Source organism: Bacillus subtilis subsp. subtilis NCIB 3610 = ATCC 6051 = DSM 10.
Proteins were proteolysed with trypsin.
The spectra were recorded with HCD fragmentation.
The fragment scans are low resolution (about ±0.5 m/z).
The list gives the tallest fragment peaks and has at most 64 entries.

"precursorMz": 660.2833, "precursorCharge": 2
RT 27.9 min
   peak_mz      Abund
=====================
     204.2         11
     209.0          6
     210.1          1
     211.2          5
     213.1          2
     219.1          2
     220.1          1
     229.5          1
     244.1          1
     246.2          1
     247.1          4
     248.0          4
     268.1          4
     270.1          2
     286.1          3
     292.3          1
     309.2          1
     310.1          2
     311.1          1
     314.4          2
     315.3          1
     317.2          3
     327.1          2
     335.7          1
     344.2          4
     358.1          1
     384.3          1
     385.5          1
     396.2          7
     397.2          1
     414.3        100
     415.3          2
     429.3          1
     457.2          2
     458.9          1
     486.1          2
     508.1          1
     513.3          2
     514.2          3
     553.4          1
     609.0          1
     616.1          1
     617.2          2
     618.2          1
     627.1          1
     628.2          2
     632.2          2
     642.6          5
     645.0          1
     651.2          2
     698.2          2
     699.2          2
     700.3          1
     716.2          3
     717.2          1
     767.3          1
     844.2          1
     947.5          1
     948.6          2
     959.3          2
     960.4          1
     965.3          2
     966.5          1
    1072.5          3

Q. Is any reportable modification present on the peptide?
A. Yes, it has carbamidomethylation on C2.

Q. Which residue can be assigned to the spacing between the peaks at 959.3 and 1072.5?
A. Measured gap 113.2 versus residue mass 113.1: a match to leucine or isoleucine (L/I).

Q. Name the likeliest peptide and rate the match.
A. SC[+57.0215]IDESNGFYK
Estimated probability: 99%

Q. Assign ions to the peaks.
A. 248.0 is b2, 514.2 is y4, 1072.5 is y9, 959.3 is y8, 457.2 is y3, 960.4 is y8 13C

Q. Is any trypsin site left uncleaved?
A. No site was missed.